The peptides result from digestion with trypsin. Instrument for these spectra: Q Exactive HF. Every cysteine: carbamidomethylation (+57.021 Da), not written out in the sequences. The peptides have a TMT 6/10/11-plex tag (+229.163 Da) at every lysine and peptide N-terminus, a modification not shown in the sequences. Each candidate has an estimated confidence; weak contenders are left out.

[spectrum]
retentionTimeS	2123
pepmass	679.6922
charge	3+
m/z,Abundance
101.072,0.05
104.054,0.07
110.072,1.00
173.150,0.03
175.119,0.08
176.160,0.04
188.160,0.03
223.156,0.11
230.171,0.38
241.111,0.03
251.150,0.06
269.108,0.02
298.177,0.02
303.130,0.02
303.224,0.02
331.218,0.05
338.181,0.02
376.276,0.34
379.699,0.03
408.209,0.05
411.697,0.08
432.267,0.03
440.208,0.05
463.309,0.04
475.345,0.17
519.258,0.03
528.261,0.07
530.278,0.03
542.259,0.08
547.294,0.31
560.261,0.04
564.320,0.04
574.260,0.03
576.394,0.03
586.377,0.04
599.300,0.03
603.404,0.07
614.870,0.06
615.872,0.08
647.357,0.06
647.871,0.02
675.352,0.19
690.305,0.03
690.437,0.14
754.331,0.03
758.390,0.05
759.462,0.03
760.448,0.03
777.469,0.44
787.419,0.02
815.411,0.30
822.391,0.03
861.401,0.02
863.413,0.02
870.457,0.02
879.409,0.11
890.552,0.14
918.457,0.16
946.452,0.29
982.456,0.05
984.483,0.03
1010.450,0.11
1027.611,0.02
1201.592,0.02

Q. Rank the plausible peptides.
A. TTDQM[Oxidation]GMHISSQVK
Confidence in the match: 0.99

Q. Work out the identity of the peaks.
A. 376.276 is y1, 475.345 is y2, 603.404 is y3, 690.437 is y4, 777.469 is y5, 890.552 is y6, 1027.611 is y7, 331.218 is b1, 432.267 is b2, 547.294 is b3, 675.352 is b4, 822.391 is b5, 879.409 is b6, 1010.450 is b7, 574.260 is b8++, 586.377 is y3-NH3, 759.462 is y5-H2O, 760.448 is y5-NH3, 758.390 is b5-CH4SO, 815.411 is b6-CH4SO, 861.401 is b6-H2O, 946.452 is b7-CH4SO, 303.224 is a1, 647.357 is a4, 982.456 is a7, 223.156 is int(HI-CO), 241.111 is int(MH-CO), 251.150 is int(HI), 269.108 is int(MH), 303.130 is int(SSQ), 338.181 is int(HIS), 101.072 is immonium Q, 104.054 is immonium M, 110.072 is immonium H, 230.171 is cleaved tag

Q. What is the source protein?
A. Titin (Ttn, A2ASS6), residues 780 to 793.

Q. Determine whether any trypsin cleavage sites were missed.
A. Missed sites: 0.

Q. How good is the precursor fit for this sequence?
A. Compared with the calculated m/z (679.6885), the error amounts to +5.5 ppm.